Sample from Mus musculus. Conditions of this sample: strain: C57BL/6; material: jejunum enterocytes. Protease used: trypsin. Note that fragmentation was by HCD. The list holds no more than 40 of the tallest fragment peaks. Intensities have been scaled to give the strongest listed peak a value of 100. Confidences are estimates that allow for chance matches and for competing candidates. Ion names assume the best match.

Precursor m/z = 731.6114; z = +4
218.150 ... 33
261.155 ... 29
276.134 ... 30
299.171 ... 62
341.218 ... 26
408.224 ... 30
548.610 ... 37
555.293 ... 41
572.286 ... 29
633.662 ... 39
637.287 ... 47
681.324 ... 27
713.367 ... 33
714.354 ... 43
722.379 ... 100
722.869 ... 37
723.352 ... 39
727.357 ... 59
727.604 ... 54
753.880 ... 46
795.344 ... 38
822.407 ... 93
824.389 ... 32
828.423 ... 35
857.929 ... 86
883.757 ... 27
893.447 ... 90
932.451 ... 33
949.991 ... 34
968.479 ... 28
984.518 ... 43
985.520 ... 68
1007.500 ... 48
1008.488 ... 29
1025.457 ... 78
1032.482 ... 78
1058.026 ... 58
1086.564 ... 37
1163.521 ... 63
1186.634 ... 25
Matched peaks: 218.150 [y2] | 276.134 [internal FQ] | 548.610 [y14^3] | 572.286 [y15^3] | 633.662 [y17^3] | 681.324 [b5] | 727.357 [p-NH3^4] | 727.604 [p-NH3^4 isotope] | 753.880 [y13^2] | 822.407 [y14^2] | 857.929 [y15^2] | 893.447 [y16^2] | 932.451 [y24^3] | 949.991 [y17^2] | 1007.500 [y18^2] | 1025.457 [b8] | 1058.026 [y19^2]
Call: KFEEFQTDLAAHEERVNEVSQFAAK (good, 90%)
Monoisotopic mass: 2922.4148 Da | Precursor error: +0.6 ppm | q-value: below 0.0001 | Protein match: Spectrin alpha chain, non-erythrocytic 1 (Sptan1, P16546) | Location: 190-214 | Organism: Mus musculus | Precursor neutral mass: 2922.416 Da | Order not shown by the fragments: F2-F5, E13-A23, A24-K25